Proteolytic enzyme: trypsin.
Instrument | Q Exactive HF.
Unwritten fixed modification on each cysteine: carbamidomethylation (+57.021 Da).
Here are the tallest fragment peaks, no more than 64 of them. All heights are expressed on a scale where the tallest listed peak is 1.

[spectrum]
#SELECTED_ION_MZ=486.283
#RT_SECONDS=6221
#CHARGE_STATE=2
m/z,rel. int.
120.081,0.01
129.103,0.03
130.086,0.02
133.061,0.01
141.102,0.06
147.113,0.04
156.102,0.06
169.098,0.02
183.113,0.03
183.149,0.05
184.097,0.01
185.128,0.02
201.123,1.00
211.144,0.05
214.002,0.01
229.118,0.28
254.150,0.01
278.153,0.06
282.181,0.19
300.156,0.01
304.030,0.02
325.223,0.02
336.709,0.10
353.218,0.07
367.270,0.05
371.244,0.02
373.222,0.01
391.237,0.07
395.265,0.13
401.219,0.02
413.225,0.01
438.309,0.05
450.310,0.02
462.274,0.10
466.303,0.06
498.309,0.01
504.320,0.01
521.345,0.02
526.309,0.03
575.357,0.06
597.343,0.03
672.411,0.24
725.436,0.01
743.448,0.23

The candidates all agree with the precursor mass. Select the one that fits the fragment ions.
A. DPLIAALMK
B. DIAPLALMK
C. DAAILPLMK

DIAPLALMK, labeled B. b and y ion matches: 4 for A, 10 for B and 3 for C.

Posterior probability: 0.99
Assigned peaks:
* 201.123 = a2
* 229.118 = b2
* 672.411 = y6
* 743.448 = y7
* 282.181 = int IAP
* 395.265 = int IAPL
* 336.709 = y6(2+)
* 462.274 = y4
* 391.237 = y3
* 353.218 = int APLA
* 141.102 = int AP-CO
* 575.357 = y5
* 278.153 = y2
* 211.144 = int PL
* 183.149 = int PL-CO
* 147.113 = y1
* 129.103 = y1-H2O
* 526.309 = int PLALM
* 185.128 = int IA
* 130.086 = y1-NH3
* 169.098 = int AP
* 300.156 = b3